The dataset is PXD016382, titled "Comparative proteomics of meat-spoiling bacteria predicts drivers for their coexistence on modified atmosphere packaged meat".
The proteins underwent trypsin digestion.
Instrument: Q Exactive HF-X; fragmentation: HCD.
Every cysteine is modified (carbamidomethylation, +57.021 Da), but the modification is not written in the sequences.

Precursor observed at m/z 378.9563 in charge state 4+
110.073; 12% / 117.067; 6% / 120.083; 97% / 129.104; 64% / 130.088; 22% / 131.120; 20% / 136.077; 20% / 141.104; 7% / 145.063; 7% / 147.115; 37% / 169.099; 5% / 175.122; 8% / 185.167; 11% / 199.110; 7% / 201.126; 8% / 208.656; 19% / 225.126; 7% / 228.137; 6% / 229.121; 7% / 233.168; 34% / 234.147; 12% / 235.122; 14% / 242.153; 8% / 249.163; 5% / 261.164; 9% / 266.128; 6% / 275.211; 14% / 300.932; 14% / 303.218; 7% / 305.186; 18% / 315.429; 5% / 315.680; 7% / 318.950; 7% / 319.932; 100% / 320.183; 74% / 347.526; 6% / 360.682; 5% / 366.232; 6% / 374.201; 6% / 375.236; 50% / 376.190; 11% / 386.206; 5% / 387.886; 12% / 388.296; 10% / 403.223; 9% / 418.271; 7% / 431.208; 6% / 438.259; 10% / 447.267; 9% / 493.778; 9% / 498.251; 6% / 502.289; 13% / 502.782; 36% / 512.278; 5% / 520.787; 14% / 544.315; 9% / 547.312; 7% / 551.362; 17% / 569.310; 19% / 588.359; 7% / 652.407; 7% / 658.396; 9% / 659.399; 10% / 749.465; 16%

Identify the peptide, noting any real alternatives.
1. FIDPHNKNEIASK (confidence 0.99)

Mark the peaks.
imm. H	110.073
imm. F	120.083
y1-H2O	129.104
y1-NH3	130.088
y1	147.115
y4-NH3++	201.126
a2	233.168
y2	234.147
b2	261.164
y3	305.186
y9+++	347.526
b3	376.190
y4	418.271
y9-NH3++	512.278
y9++	520.787
y5	547.312
y10++	569.310
Further peaks fit a co-eluting peptide: LQGSPTYLKK, charge 3, m/z 378.89; its peaks: b2 242.153, y2 275.211, b4 386.206, y3 388.296, y4 551.362, y5 652.407, y6 749.465